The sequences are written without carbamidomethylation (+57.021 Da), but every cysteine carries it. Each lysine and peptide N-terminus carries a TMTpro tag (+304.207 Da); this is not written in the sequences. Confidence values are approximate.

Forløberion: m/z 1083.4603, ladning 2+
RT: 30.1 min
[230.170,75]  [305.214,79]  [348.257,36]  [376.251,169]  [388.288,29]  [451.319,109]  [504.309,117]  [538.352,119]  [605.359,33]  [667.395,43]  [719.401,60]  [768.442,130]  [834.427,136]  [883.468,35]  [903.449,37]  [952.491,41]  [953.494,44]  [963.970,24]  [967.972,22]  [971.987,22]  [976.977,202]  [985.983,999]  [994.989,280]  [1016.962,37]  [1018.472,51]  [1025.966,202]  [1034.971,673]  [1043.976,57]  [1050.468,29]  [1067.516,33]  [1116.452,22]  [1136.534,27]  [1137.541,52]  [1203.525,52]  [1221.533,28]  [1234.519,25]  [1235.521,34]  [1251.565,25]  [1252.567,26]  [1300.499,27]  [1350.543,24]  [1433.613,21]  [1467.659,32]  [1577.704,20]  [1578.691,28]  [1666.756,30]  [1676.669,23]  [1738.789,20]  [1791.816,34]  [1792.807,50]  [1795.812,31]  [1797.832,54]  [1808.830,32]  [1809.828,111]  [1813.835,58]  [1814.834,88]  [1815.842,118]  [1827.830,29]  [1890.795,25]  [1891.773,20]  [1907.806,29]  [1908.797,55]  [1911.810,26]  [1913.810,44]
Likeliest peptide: AQTNDS[Phospho]DS[Phospho]DTESK
ID confidence: 99%
Modifications: phosphorylation on S6 and phosphorylation on S8
Formula: C68[13C]14H136N18[15N]4O41P2
Theoretical neutral mass: 2164.9060 Da
Error: +0.0 ppm
Protein: Chromodomain-helicase-DNA-binding protein 2 (CHD2, O14647)
Species: Homo sapiens
Residues whose order the peaks leave open: S6-D7
Assignments: y1 451.32, y2 538.35, y3 667.40, y4 768.44, y5 883.47, y6 1050.47, b1 376.25, b2 504.31, b3 605.36, b4 719.40, b5 834.43, b7 1116.45, y6-H3PO4 952.49, y7-H3PO4 1067.52, y8-H3PO4 1234.52, b6-H3PO4 903.45, b7-H3PO4 1018.47, b9-H3PO4 1300.50, a1 348.26, cleaved tag 305.21, y6-H3PO4 isotope 953.49, y8-H3PO4 isotope 1235.52

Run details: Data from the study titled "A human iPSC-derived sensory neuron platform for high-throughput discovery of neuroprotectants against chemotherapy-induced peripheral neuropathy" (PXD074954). Sample: Homo sapiens. Sample details: run type: fraction series; extract: Fe-NTA phosphopeptide enrichment; fraction: 7. The proteins had been digested by trypsin. Instrument used: Orbitrap Ascend. Fragmentation used: HCD.